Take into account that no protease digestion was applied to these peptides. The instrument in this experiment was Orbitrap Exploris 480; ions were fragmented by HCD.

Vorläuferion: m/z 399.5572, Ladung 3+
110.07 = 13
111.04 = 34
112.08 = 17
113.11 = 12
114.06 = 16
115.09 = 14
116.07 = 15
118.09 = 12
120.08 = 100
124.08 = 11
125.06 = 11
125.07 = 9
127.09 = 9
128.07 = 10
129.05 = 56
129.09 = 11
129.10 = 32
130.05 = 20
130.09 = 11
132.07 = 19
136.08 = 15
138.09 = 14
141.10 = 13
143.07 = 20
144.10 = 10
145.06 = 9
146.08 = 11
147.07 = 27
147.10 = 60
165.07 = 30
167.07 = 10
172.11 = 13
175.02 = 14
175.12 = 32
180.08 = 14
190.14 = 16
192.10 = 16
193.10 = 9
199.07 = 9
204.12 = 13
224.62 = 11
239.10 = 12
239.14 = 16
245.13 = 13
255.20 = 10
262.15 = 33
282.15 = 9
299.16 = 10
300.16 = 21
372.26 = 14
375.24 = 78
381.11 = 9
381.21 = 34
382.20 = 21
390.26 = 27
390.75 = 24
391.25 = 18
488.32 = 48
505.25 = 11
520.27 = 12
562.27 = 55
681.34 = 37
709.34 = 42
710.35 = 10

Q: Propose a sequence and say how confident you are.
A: RYQGGFLISR - 0.99

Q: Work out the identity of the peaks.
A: 120.08 immonium F | 136.08 immonium Y | 175.12 y1 | 224.62 b3^2+ | 245.13 y2-NH3 | 262.15 y2 | 375.24 y3 | 488.32 y4 | 505.25 b4 | 562.27 b5 | 681.34 a6 | 709.34 b6

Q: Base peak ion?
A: m/z 120.08 is labelled immonium F, which refers to the immonium ion of phenylalanine.